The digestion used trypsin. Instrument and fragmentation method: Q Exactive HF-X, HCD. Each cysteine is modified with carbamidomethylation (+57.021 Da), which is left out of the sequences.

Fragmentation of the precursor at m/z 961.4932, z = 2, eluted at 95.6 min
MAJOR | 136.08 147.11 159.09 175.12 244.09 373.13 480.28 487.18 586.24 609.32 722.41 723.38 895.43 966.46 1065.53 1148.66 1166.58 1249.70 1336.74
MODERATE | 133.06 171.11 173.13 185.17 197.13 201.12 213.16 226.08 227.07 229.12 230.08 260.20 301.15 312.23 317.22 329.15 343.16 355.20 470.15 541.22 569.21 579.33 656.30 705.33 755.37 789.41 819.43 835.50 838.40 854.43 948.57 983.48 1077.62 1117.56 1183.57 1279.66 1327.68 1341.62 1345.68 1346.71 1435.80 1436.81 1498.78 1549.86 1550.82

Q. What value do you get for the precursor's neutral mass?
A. The value is 1920.972 Da, the product of (m/z − 1.00728) and 2.

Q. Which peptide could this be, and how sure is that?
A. DQENVSTAELLLEGYLK (99%)

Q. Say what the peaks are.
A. {"y1 +K": 147.11, "y2 +L": 260.20, "y4 +GY": 480.28, "y5 +E": 609.32, "y6 +L": 722.41, "y7 +L": 835.50, "y8 +L": 948.57, "y9 +E": 1077.62, "y10 +A": 1148.66, "y11 +T": 1249.70, "y12 +S": 1336.74, "y13 +V": 1435.80, "y14 +N": 1549.86, "b2 +DQ": 244.09, "b3 +E": 373.13, "b4 +N": 487.18, "b5 +V": 586.24, "b2-H2O": 226.08, "b2-NH3": 227.07, "b4-NH3": 470.15, "b5-NH3": 569.21, "int(NVS)": 301.15, "int(ENV)": 343.16, "Y immonium": 136.08, "y13 M+1": 1436.81}

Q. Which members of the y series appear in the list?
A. y1, y2, y4, y5, y6, y7, y8, y9, y10, y11, y12, y13 and y14.

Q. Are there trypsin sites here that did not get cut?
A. Missed cleavages: none.

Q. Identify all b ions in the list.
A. b2, b3, b4 and b5.

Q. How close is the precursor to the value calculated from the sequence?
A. Referenced to the computed m/z of 961.4913, the error is +2.0 ppm.